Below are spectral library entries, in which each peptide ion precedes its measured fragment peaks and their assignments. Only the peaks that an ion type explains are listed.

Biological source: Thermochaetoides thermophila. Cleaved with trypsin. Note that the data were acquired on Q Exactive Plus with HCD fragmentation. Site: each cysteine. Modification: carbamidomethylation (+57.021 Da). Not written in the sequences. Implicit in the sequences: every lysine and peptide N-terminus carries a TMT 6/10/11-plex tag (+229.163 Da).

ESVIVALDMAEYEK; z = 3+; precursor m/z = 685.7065
104.053 ... 135 imm. M
136.075 ... 154 imm. Y
157.133 ... 55 int. AL-CO
185.128 ... 93 int. AL
201.087 ... 74 int. AE
229.118 ... 74 int. LD
230.170 ... 282 whole tag
247.074 ... 58 int. DM
300.154 ... 251 int. ALD
376.275 ... 727 y1
399.222 ... 109 int. VALD
487.307 ... 70 y2-H2O
505.317 ... 695 y2
545.312 ... 318 b3
658.396 ... 999 b4
668.380 ... 874 y3
757.464 ... 970 b5
779.412 ... 132 y4-H2O
797.423 ... 553 y4
828.502 ... 806 b6
850.449 ... 85 y5-H2O
868.460 ... 375 y5
941.587 ... 115 b7
999.499 ... 98 y6
1056.612 ... 625 b8
1114.525 ... 112 y7
Match confidence: 0.99

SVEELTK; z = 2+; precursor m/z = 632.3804
230.170 ... 999 whole tag
289.206 ... 90 a1
317.201 ... 370 b1
376.275 ... 607 y1
388.275 ... 111 a2
416.269 ... 240 b2
477.322 ... 467 y2
517.317 ... 70 a3
545.313 ... 332 b3
590.406 ... 346 y3
623.377 ... 421 parent-H2O^2+
646.360 ... 86 a4
674.355 ... 455 b4
719.449 ... 347 y4
759.443 ... 129 a5
769.433 ... 89 b5-H2O
787.439 ... 681 b5
830.486 ... 71 y5-H2O
848.491 ... 407 y5
888.487 ... 207 b6
947.561 ... 284 y6
Match confidence: 0.99

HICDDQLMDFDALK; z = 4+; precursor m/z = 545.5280
104.053 ... 24 imm. M
120.080 ... 214 imm. F
230.169 ... 84 whole tag
235.107 ... 72 int. DF-CO
244.092 ... 51 int. DQ
245.183 ... 29 y2^2+
247.074 ... 45 int. MD
263.102 ... 84 int. DF
360.157 ... 20 int. LMD
367.228 ... 49 b1
376.274 ... 999 y1
378.128 ... 38 int. DFD
378.187 ... 36 b4^2+
435.701 ... 145 b5^2+
480.312 ... 67 b2
489.358 ... 357 y2
490.725 ... 21 b6-H2O^2+
499.730 ... 594 b6^2+
509.168 ... 21 int. MDFD
547.758 ... 19 b7-NH3^2+
556.272 ... 199 b7^2+
560.395 ... 204 y3
640.344 ... 26 b3
670.797 ... 22 b9-NH3^2+
675.424 ... 129 y4
679.306 ... 124 b9^2+
755.370 ... 27 b4
810.354 ... 20 b11^2+
822.492 ... 21 y5
870.396 ... 148 b5
937.514 ... 22 y6
998.453 ... 199 b6
1111.536 ... 72 b7
Match confidence: 0.99

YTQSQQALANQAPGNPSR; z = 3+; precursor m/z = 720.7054
101.071 ... 92 imm. Q
175.118 ... 67 y1
216.097 ... 65 int. QS
230.169 ... 102 whole tag
243.107 ... 47 int. NQ
257.123 ... 52 y5-NH3^2+
314.144 ... 82 int. ANQ
314.163 ... 56 y6^2+
359.203 ... 151 y3
393.232 ... 45 b1
494.280 ... 76 b2
530.266 ... 47 y5
610.290 ... 68 y6-NH3
622.338 ... 330 b3
627.319 ... 999 y6
691.355 ... 67 b4-H2O
698.356 ... 427 y7
709.370 ... 216 b4
819.416 ... 66 b5-H2O
826.414 ... 191 y8
837.429 ... 372 b5
923.429 ... 64 y9-NH3
940.456 ... 408 y9
965.487 ... 266 b6
994.468 ... 116 y10-NH3
1011.494 ... 482 y10
1036.524 ... 456 b7
1107.548 ... 50 y11-NH3
1124.579 ... 174 y11
1149.607 ... 251 b8
1195.620 ... 83 y12
1220.645 ... 106 b9
Match confidence: 0.99